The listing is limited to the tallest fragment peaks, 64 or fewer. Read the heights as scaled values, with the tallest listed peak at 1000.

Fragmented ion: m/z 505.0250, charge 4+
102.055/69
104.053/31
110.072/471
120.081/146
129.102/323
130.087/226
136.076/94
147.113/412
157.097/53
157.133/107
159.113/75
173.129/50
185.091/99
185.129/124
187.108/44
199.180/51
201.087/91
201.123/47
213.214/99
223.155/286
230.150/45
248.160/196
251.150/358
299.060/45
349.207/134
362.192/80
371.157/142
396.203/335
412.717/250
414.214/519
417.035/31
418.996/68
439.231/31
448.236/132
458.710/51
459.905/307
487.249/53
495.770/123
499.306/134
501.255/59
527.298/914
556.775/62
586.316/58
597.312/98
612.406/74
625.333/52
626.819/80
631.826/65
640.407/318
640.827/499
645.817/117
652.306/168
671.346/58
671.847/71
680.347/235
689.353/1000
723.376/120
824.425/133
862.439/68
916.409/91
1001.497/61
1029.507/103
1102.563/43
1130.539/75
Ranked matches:
  HIYLLPSGRINMCGLTTK: 0.99
Modified residues: none
Calculated monoisotopic mass: 2016.0649 Da
Explained intensity: 65%
Backbone bonds with an ion: 9 of 17
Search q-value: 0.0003
From protein: Aspartate aminotransferase, cytoplasmic (Got1, P05201)
Species: Mus musculus
Measured neutral mass: 2016.071 Da
Order not fixed by the main ion series: H1-I2, G8-L15
Interpreted peaks:
- 104.053: Imm-M
- 110.072: Imm-H
- 129.102: y(1)-H2O
- 130.087: y(1)-NH3
- 136.076: Imm-Y
- 147.113: y(1)
- 157.097: PS-CO internal
- 185.091: PS internal
- 223.155: a(2)
- 230.150: y(2)-H2O
- 248.160: y(2)
- 251.150: b(2)
- 349.207: y(3)
- 396.203: b(3)-H2O
- 414.214: b(3)
- 459.905: y(13)^3
- 499.306: a(4)
- 527.298: b(4)
- 597.312: y(11)^2
- 631.826: y(12)-H2O^2
- 640.827: y(12)^2
- 680.347: y(13)-H2O^2
- 689.353: y(13)^2

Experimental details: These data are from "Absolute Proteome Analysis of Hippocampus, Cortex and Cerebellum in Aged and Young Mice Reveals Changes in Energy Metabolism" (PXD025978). The material is from Mus musculus. The proteins had been digested by trypsin. Data were collected with HCD fragmentation on Q Exactive HF.